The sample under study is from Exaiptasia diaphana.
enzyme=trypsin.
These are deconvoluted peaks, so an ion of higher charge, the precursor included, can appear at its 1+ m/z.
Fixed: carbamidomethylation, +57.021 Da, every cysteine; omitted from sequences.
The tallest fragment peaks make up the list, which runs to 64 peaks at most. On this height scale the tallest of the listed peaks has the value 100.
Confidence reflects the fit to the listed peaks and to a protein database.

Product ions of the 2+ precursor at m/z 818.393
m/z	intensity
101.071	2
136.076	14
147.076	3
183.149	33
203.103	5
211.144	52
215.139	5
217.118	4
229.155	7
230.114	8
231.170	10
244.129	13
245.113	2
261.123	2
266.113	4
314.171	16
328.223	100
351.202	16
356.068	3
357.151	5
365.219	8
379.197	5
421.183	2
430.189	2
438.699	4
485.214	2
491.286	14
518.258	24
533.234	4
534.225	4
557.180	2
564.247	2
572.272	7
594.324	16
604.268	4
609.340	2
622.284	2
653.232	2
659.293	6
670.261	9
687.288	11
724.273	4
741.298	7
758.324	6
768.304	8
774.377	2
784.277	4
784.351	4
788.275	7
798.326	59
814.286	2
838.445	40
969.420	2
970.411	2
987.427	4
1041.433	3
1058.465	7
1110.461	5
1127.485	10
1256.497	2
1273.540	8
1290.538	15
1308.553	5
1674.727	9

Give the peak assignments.
328.223 is y3, 491.286 is y4, 136.076 is Imm-Y, 687.288 is b6, 1127.485 is b11-H2O, 231.170 is y2, 670.261 is b6-NH3, 1058.465 is b10, 741.298 is b7-NH3, 659.293 is a6, 758.324 is b7, 1308.553 is b12, 357.151 is b3, 987.427 is b9, 1041.433 is b10-NH3, 970.411 is b9-NH3, 969.420 is b9-H2O, 557.180 is b5-NH3, 101.071 is Imm-Q

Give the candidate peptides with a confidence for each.
NNQCGIATQASYPLV [confident]

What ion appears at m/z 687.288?
Assignment for m/z 687.288: b6, i.e. the first 6 residues (NNQCGI), charge 1+.

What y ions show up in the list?
y2, y3 and y4.

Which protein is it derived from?
Cathepsin L (A0A913XHW7), residues 311 to 325.